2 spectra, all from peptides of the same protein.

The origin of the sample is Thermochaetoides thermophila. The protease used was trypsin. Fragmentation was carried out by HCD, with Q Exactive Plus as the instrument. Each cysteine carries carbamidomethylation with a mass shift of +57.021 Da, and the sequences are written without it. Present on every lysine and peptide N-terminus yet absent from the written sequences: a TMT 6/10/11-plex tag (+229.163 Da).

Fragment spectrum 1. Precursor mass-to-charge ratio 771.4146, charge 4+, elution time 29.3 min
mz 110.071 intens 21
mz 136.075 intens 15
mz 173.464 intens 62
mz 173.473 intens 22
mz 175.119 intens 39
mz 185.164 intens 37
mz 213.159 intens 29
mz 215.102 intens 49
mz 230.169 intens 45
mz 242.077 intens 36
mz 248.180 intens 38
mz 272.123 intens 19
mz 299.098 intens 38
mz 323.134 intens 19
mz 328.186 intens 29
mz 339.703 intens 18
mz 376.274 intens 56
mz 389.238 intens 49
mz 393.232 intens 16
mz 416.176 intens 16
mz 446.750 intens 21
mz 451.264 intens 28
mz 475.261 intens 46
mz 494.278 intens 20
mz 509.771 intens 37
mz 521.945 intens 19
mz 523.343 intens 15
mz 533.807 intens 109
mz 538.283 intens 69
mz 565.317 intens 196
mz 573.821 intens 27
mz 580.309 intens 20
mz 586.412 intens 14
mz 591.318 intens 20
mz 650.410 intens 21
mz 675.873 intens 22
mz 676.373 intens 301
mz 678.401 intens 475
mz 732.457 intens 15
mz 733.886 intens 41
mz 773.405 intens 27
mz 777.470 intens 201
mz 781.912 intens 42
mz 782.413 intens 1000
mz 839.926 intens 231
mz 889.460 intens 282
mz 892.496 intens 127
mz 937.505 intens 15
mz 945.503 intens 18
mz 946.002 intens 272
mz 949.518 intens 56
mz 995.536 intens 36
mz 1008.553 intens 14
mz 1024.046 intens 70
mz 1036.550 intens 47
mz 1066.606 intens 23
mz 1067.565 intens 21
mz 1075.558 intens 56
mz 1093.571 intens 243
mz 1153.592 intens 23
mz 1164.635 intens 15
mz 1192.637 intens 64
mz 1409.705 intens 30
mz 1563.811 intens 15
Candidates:
1) YTAIVDGSGVLVDPN(deam)GIDKEELYR, 0.98
Peaks accounted for: 136.075 (immonium Y) | 175.119 (y1) | 185.164 (internal-IV-CO) | 213.159 (internal-IV) | 215.102 (internal-VD) | 230.169 (intact tag) | 272.123 (internal-VDG) | 328.186 (internal-IVD) | 393.232 (b1) | 451.264 (y3) | 494.278 (b2) | 521.945 (y11+++) | 533.807 (y6++) | 565.317 (b3) | 580.309 (y4) | 591.318 (y7++) | 650.410 (a4) | 676.373 (y9++) | 678.401 (b4) | 733.886 (y10++) | 773.405 (y11-H2O++) | 777.470 (b5) | 782.413 (y11++) | 839.926 (y12++) | 889.460 (y13++) | 892.496 (b6) | 946.002 (y14++) | 949.518 (b7) | 995.536 (y15++) | 1008.553 (a8) | 1024.046 (y16++) | 1036.550 (b8) | 1066.606 (y6) | 1067.565 (y17++) | 1075.558 (b9-H2O) | 1093.571 (b9) | 1153.592 (y19++) | 1192.637 (b10) | 1563.811 (y11)

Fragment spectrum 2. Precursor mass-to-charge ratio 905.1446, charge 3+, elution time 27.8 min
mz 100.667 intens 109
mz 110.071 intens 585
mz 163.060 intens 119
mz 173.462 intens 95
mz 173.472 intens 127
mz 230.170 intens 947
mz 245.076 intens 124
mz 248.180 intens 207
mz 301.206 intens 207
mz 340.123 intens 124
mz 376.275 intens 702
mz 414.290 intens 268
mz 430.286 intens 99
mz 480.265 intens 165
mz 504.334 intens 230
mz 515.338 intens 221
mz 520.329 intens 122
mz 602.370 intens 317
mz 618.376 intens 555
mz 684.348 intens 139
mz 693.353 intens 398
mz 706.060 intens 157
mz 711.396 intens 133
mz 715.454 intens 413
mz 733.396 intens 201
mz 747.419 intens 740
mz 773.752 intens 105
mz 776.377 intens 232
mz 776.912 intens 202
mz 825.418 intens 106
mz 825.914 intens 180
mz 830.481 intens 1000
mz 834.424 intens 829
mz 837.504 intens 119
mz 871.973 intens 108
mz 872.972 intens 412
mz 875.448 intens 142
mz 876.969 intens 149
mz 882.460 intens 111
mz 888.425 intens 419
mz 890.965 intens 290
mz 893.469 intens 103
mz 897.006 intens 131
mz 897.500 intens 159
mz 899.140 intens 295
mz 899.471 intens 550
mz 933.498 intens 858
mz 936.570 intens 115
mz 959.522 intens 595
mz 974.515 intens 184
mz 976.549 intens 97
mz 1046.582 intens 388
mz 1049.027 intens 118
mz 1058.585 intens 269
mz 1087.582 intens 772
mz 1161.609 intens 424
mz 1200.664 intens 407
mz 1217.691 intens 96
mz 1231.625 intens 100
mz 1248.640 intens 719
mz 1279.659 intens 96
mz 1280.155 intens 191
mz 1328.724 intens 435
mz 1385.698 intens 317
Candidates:
1) AITSLDEQLQHSDLWENQK, 0.99
Peaks accounted for: 110.071 (immonium H) | 230.170 (intact tag) | 245.076 (internal-DE) | 301.206 (b1) | 340.123 (internal-HSD) | 376.275 (y1) | 414.290 (b2) | 504.334 (y2) | 515.338 (b3) | 602.370 (b4) | 618.376 (y3) | 684.348 (y9-H2O++) | 693.353 (y9++) | 715.454 (b5) | 733.396 (b11++) | 747.419 (y4) | 776.912 (b12++) | 825.418 (b13-H2O++) | 825.914 (b13-NH3++) | 830.481 (b6) | 834.424 (b13++) | 882.460 (b14-NH3++) | 890.965 (b14++) | 899.140 (parent-H2O+++) | 899.471 (parent-NH3+++) | 933.498 (y5) | 959.522 (b7) | 1046.582 (y6) | 1087.582 (b8) | 1161.609 (y7) | 1200.664 (b9) | 1248.640 (y8) | 1328.724 (b10) | 1385.698 (y9)

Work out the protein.
NAD-specific glutamate dehydrogenase (CTHT_0027020, G0S6V6, Chaetomium thermophilum).

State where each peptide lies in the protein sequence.
YTAIVDGSGVLVDPNGIDKEELYR (791-814), AITSLDEQLQHSDLWENQK (1013-1031).

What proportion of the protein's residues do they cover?
Residues covered: 43; residues in the protein: 1103; coverage: 4%.